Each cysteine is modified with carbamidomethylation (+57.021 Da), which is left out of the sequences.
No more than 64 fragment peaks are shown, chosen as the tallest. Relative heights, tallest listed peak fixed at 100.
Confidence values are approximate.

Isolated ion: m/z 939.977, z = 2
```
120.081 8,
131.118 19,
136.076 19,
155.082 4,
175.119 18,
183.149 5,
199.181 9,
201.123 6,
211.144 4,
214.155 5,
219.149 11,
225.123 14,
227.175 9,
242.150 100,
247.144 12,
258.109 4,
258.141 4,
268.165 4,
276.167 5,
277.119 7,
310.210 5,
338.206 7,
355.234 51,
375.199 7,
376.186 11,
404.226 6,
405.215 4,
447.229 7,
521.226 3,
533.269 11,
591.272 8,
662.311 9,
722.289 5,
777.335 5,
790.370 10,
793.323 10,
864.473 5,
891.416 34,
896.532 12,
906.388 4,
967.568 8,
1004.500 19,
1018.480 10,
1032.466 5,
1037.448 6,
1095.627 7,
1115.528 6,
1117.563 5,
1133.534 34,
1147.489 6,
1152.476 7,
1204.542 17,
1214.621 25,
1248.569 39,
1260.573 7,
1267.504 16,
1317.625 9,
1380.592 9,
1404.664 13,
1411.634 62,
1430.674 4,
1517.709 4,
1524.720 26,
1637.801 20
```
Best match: LQLLYDEITQEEQTR
Probability: 0.99
Elemental formula: C81H131N21O30 | Calculated monoisotopic mass: 1877.9371 Da | Intensity explained: 62% | Backbone bonds with an ion: 13 of 14 | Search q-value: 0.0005 | Observed mass: 1877.939 Da | Order taken from the database: L1-Q2
Marked peaks:
- 175.12: y1
- 276.17: y2
- 404.23: y3
- 533.27: y4
- 662.31: y5
- 790.37: y6
- 891.42: y7
- 1004.50: y8
- 1133.53: y9
- 1248.57: y10
- 1411.63: y11
- 1524.72: y12
- 1637.80: y13
- 242.15: b2
- 355.23: b3
- 1115.53: y9-H2O
- 225.12: b2-NH3
- 338.21: b3-NH3
- 214.16: a2
- 199.18: int LL-CO
- 227.18: int LL
- 258.11: int QE
- 521.23: int LYDE
- 136.08: immonium Y

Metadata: The study covers Spodoptera frugiperda and Trichoplusia ni. Sample conditions: strain: Sf21; material: cells; extract: tryptic peptides, high pH reversed-phase prefractionated; method: MaxQuant Andromeda peak list, HCD FTMS. The sample was digested using trypsin. Fragments with a clear isotope pattern were recalculated as singly charged ions.